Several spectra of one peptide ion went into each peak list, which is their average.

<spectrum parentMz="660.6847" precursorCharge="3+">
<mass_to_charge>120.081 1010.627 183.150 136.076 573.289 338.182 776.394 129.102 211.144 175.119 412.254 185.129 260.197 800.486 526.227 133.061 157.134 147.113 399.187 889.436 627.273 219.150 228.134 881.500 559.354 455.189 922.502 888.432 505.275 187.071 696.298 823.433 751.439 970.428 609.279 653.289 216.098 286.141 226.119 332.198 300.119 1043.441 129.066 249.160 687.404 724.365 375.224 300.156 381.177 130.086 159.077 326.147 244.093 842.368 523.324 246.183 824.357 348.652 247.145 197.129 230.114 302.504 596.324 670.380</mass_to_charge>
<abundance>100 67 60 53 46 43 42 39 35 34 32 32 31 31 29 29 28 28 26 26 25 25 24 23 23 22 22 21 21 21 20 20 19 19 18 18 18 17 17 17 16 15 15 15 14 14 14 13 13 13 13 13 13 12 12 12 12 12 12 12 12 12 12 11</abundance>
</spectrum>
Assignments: y1+ +K 147.113, y2+ +L 260.197, y3+ +D 375.224, y6+ +QAI 687.404, y7+ +L 800.486, y9+ +PL 1010.627, b3+ +STH 326.147, b4+ +E 455.189, b5+ +A 526.227, b6+ +T 627.273, b8+ +SQ 842.368, b9+ +Q 970.428, y1-H2O+ 129.102, y1-NH3+ 130.086, y6-NH3+ 670.380, b7-H2O+ 696.298, b7-H2O++ 348.652, b8-H2O+ 824.357, int(AID) 300.156, int(PLLQA) 523.324
Candidate: STHEATSQQPLLQAIDLK (0.99)
Monoisotopic mass: 1979.0324 Da | Order not shown by the fragments: S1-H3, S7-Q8, P10-L11, Q13-I15

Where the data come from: Sample organism: Escherichia coli. Ion dissociation was performed by HCD.